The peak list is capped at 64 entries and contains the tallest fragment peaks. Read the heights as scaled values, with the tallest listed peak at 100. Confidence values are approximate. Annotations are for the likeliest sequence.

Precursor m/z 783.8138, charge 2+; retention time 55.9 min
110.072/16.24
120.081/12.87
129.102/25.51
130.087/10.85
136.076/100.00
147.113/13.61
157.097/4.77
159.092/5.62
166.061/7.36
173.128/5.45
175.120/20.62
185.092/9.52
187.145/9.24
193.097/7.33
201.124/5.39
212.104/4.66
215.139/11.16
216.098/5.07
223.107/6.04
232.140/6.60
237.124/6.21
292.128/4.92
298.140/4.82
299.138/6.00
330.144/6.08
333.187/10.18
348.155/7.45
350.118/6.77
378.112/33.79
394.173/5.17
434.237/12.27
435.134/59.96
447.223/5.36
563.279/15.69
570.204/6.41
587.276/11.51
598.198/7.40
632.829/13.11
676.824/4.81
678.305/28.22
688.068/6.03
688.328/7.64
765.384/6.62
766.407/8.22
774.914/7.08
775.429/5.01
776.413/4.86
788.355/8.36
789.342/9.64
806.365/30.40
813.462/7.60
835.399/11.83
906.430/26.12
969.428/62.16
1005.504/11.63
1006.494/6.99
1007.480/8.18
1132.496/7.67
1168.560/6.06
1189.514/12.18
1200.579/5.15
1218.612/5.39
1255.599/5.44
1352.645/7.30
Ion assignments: 175.120 -> y1 +R; 232.140 -> y2 +G; 333.187 -> y3 +T; 434.237 -> y4 +T; 563.279 -> y5 +E; 678.305 -> y6 +D; 806.365 -> y7 +Q; 969.428 -> y8 +Y; 1132.496 -> y9 +Y; 1189.514 -> y10 +G; 378.112 -> b3 +C[+39.9949]AY; 435.134 -> b4 +G; 598.198 -> b5 +Y; 788.355 -> y7-18; 789.342 -> y7-17; 350.118 -> a3; 570.204 -> a5; 292.128 -> internal-YQ; 136.076 -> imm. Y
Interpretation: C[+39.9949]AYGYYQDETTGR (70%)
Observed mass: 1565.613 Da

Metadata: Organisms in this study: Homo sapiens and Mus musculus. Recorded for this sample: strain: hiPSC-derived induced neurons; material: induced neurons; time: 3 weeks; extract: postsynaptic density fraction. Digestion: trypsin. The instrument was Q Exactive, and the fragmentation method was HCD.